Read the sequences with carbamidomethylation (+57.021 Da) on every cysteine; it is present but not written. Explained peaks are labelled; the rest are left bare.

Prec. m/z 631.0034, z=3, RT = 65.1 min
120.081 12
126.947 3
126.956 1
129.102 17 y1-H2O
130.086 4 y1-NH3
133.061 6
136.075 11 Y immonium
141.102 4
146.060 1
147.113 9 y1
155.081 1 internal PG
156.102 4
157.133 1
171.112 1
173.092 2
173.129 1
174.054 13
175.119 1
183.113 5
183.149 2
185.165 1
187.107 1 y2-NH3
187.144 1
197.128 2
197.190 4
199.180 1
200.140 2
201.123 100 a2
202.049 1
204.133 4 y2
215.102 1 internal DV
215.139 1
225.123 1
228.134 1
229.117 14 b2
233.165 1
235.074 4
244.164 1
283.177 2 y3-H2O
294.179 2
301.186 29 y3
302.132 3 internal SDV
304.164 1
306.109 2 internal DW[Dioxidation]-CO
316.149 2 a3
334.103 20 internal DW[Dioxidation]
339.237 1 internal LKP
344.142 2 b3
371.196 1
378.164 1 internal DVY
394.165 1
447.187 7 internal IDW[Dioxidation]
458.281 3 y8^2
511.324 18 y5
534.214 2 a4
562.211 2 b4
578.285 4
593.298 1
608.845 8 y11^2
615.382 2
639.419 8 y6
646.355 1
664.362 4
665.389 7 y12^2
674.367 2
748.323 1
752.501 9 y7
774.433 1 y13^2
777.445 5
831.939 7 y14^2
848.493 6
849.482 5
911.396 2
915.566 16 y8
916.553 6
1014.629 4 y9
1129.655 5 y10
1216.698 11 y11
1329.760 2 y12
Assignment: DIDW[Dioxidation]LSDVYLKPLPGK
Posterior probability: 0.90
Mods: dioxidation on W4 | Monoisotopic mass: 1889.9775 Da | Error: +5.8 ppm | Explained intensity: 73% | Neutral mass: 1889.988 Da

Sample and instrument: Protein digestion was performed with trypsin. Fragment ions were generated by HCD.